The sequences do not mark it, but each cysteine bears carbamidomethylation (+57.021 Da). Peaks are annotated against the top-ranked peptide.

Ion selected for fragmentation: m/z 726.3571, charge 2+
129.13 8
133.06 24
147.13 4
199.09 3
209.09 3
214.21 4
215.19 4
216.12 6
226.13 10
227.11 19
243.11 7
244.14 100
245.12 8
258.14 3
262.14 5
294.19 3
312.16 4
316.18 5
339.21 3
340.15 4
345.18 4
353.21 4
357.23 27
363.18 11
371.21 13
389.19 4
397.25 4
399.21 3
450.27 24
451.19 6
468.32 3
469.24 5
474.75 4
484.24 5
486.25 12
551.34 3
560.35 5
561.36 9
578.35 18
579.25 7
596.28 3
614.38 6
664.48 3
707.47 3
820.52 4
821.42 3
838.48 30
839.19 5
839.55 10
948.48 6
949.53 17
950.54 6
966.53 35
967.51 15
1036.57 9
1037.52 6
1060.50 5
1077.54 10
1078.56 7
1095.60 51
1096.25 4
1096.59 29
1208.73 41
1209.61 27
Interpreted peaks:
* 129.13 = y1-H2O
* 147.13 = y1
* 216.12 = a2
* 226.13 = b2-H2O
* 227.11 = b2-NH3
* 244.14 = b2
* 262.14 = y2
* 339.21 = b3-H2O
* 340.15 = b3-NH3
* 345.18 = y3-H2O
* 357.23 = b3
* 363.18 = y3 or y6^2
* 450.27 = y4
* 451.19 = y4 13C
* 468.32 = b4-H2O
* 469.24 = b4-NH3
* 486.25 = b4
* 560.35 = y5-H2O
* 561.36 = y5-NH3
* 578.35 = y5
* 579.25 = y5 13C
* 596.28 = b5-H2O
* 614.38 = b5
* 707.47 = y6-H2O
* 820.52 = y7-H2O
* 838.48 = y7
* 948.48 = y8-H2O
* 949.53 = y8-NH3
* 950.54 = y8-NH3 13C
* 966.53 = y8
* 967.51 = y8 13C
* 1077.54 = y9-H2O
* 1095.60 = y9
* 1208.73 = y10
* 1209.61 = y10 13C
Possible peptides:
1. DQLEQIFQSTDK (99%)
Formula: C62H98N16O24; Backbone bonds with an ion: 8 of 11; Organism: Nitrosopumilus maritimus; Neutral mass: 1450.700 Da; Residues whose order the peaks leave open: D1-Q2, I6-F7, S9-T10

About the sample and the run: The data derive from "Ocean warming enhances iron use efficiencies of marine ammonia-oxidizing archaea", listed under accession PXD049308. The sample derives from Nitrosopumilus maritimus SCM1. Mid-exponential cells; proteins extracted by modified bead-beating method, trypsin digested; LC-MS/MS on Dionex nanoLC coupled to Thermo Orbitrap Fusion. Sample conditions: strain: SCM1; material: whole cells; medium: trace metal clean medium with 1 mM ammonia. Proteolysis was carried out with trypsin. MS used: Orbitrap Fusion. Fragment tolerance: 0.5 m/z.